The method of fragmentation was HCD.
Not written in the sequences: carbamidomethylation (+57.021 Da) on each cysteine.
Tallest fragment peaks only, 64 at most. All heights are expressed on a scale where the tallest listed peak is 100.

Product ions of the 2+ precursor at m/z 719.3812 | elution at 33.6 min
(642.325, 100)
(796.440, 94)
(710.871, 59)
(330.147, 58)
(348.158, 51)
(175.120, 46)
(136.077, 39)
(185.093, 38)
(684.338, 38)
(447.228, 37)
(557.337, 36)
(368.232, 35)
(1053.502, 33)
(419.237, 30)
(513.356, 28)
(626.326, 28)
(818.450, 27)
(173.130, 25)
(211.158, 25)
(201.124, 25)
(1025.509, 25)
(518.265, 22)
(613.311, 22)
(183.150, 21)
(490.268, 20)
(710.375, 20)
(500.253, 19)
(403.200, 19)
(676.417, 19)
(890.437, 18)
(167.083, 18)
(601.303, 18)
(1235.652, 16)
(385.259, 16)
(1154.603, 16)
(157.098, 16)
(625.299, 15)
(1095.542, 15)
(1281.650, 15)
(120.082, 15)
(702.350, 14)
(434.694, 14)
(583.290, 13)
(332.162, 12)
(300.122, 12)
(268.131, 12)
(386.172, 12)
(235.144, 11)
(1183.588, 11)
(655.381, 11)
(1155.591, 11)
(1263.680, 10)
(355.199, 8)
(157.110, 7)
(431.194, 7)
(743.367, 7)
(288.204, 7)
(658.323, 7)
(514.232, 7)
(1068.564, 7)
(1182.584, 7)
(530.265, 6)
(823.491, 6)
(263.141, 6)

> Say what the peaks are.
120.08: F immonium; 136.08: Y immonium; 157.10: internal-SP-CO; 157.11: y1-H2O; 167.08: internal-SP-H2O; 175.12: y1; 185.09: internal-SP; 288.20: y2; 300.12: internal-PSD; 368.23: y3-NH3; 385.26: y3; 447.23: y7-H2O^2+; 583.29: y10-NH3^2+; 625.30: b6-NH3; 642.33: b6; 710.38: prec-H2O^2+; 710.87: prec-NH3^2+; 743.37: b7; 796.44: y6; 890.44: b8; 1025.51: a9; 1053.50: b9; 1095.54: y9; 1182.58: y10; 1281.65: y11

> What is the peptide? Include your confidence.
RVSPSDTFYPIR [0.99]